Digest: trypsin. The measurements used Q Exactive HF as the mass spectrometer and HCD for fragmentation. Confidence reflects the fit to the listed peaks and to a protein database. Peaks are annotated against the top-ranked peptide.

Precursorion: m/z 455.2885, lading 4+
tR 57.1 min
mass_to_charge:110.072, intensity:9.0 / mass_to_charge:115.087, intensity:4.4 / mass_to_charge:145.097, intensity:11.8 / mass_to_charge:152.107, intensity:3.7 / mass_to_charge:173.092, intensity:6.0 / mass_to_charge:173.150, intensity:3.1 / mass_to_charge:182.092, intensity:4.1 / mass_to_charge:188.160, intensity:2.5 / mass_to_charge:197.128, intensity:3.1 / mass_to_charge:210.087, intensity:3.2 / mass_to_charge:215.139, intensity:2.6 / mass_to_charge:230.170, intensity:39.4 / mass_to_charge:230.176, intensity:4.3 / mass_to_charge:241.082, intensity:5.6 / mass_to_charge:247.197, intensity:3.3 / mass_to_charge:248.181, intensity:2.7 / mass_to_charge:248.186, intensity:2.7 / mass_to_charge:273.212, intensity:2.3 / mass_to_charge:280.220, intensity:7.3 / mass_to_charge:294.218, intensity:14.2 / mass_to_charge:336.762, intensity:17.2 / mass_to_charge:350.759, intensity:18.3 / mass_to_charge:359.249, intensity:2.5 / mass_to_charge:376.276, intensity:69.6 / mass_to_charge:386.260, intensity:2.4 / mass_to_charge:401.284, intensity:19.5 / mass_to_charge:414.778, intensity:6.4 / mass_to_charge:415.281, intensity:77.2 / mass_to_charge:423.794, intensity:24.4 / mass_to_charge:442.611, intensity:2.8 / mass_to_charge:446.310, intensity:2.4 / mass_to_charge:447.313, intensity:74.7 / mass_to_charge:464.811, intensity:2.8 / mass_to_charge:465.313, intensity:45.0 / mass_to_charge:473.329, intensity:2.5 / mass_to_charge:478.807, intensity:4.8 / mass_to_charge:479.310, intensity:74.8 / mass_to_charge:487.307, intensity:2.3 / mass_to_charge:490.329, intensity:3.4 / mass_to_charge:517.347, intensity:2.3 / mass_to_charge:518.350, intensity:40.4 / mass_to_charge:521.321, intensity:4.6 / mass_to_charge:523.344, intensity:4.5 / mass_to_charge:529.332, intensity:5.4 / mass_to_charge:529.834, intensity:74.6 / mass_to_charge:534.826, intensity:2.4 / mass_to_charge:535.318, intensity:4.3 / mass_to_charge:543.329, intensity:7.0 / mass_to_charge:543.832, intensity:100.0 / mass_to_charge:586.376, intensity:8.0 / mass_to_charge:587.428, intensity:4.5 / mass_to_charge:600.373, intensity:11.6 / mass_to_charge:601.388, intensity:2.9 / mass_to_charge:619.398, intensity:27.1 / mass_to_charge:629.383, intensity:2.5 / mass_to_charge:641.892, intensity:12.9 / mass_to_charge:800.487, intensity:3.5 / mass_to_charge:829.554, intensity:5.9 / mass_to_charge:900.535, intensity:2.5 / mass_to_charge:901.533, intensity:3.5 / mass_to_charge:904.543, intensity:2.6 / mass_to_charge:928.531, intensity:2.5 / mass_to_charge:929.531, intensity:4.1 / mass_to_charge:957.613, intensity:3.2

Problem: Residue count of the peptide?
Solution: Number of residues: 10.

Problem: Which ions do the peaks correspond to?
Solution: 145.097 is internal-TA-CO | 173.092 is internal-TA | 197.128 is internal-LT-H2O | 215.139 is internal-LT | 230.170 is whole tag | 294.218 is b1^2 | 350.759 is b2^2 | 359.249 is y1-NH3 | 376.276 is y1 | 415.281 is b3^2 | 447.313 is y2 | 479.310 is b4^2 | 518.350 is y3 | 534.826 is b5-H2O^2 | 535.318 is b5-NH3^2 | 543.832 is b5^2 | 587.428 is b1 | 600.373 is b6^2 | 601.388 is y4-H2O | 619.398 is y4 | 641.892 is b7-H2O^2 | 829.554 is b3 | 957.613 is b4

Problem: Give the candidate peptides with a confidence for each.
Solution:
1. [+229.1629]-K[+229.1629]IEQELTAAK[+229.1629] [high]

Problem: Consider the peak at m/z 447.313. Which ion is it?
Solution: That's y2 at m/z 447.313, in other words the last 2 residues (AK), charge 1+.

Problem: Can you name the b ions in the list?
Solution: b1, b2, b3, b4, b5 and b6.

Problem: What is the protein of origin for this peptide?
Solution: Charged multivesicular body protein 4b (CHMP4B, Q9H444), residues 46 to 55.